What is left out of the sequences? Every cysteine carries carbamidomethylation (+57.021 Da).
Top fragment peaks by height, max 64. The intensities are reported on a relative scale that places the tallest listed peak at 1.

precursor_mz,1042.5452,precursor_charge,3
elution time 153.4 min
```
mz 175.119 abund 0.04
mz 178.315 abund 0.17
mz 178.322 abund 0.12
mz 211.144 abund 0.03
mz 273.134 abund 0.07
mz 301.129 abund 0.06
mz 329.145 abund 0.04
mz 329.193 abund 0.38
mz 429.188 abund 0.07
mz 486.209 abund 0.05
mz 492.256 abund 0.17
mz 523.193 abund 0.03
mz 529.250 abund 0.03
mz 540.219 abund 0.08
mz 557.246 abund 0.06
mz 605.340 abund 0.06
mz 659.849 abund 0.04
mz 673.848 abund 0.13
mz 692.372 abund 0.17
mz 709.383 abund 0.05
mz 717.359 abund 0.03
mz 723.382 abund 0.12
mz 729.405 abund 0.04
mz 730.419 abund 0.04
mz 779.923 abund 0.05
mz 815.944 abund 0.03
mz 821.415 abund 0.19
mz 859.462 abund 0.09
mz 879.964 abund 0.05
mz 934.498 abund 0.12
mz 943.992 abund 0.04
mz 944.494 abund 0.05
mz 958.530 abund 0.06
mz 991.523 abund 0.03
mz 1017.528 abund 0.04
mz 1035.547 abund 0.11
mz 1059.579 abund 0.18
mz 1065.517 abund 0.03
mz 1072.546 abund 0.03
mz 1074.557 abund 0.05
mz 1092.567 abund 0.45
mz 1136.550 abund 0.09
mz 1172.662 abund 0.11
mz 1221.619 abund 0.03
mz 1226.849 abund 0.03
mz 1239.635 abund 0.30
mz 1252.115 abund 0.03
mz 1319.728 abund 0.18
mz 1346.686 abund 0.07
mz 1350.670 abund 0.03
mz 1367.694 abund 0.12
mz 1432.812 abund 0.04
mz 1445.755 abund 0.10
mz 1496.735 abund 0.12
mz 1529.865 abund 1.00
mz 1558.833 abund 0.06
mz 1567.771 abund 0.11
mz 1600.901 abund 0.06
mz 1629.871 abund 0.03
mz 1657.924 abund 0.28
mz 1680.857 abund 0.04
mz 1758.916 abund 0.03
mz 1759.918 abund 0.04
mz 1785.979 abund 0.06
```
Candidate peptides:
1) VGSGGVM(ox)LPNHAPLVIAEQFGTLESLYPGR, near certain, 99%
Elemental formula: C140H221N37O42S
Precursor mass error: +3.9 ppm
Intensity explained: 54%
Bonds covered: 18 of 29
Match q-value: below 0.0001
Annotation:
1092.567  y10
329.193  y3
1239.635  y11
821.415  y7
692.372  y6
492.256  y4
673.848  b14++
1367.694  y12
723.382  b15++
934.498  y8
1496.735  y13
1035.547  y9
1567.771  y14
1445.755  b15
1136.550  b12
1346.686  b14
1558.833  b16
605.340  y5
779.923  b16++
1074.557  y10-H2O
944.494  b19++ isotope
879.964  b18++
1680.857  y15
329.145  internal AEQ
175.119  y1
1017.528  b20++
943.992  b19++
1759.918  b18 isotope
1350.670  y12-NH3
211.144  internal LP
1221.619  y11-H2O
1758.916  b18
1629.871  b17
717.359  b8
1065.517  b11
1072.546  b12-CH4SO

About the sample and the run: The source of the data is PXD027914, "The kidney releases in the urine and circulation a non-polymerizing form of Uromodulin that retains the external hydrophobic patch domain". Sample conditions: organism: Homo sapiens; method: Orbitrap Fusion Lumos, trypsin digest, EThcD. Cleaved with trypsin. Fragment ions were generated by HCD.